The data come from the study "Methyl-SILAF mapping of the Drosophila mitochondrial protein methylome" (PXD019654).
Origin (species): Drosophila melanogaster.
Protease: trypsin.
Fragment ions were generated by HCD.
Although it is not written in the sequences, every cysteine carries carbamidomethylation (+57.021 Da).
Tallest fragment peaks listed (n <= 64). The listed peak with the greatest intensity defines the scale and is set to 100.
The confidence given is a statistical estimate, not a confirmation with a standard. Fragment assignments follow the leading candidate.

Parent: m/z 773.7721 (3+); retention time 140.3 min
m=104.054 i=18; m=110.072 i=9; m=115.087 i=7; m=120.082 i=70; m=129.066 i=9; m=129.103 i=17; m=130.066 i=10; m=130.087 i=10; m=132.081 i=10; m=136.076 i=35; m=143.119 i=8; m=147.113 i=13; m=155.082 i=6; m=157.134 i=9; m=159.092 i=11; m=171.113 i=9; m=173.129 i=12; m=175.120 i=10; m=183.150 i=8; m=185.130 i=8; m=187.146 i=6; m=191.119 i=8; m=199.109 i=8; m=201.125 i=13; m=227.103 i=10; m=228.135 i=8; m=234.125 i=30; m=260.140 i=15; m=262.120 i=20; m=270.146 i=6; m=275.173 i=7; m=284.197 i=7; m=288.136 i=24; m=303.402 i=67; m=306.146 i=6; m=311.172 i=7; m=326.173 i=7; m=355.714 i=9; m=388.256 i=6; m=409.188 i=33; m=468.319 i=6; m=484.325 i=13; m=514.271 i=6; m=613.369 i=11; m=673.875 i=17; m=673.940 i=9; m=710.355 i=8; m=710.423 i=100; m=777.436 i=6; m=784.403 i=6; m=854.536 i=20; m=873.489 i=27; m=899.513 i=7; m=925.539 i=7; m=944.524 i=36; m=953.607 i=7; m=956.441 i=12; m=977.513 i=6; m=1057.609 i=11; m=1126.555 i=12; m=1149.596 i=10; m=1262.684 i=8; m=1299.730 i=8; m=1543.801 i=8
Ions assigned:
175.120  y1
484.325  y4
613.369  y5
710.423  y6
355.714  y6++
873.489  y7
944.524  y8
1057.609  y9
1299.730  y11
899.513  y16++
262.120  b2
409.188  b3
777.436  b7
1149.596  b10
1262.684  b11
234.125  a2
143.119  internal-IG-CO
157.134  internal-LA-CO
171.113  internal-IG
185.130  internal-LA
199.109  internal-PE-CO
227.103  internal-PE
326.173  internal-PEV
120.082  imm(F)
136.076  imm(Y)
Leading candidate: NFFIGVVDKELLAYPEVIPR
Confidence: 90%
Other candidates: -
Modified residues: none
Formula: C111H171N25O29
Calculated mass: 2318.2675 Da
Cleavages seen: 13 of 19
Protein match: Complex I assembly factor Egm, mitochondrial (Egm, Q5U117)
Location: 72-91
Observed mass: 2318.294 Da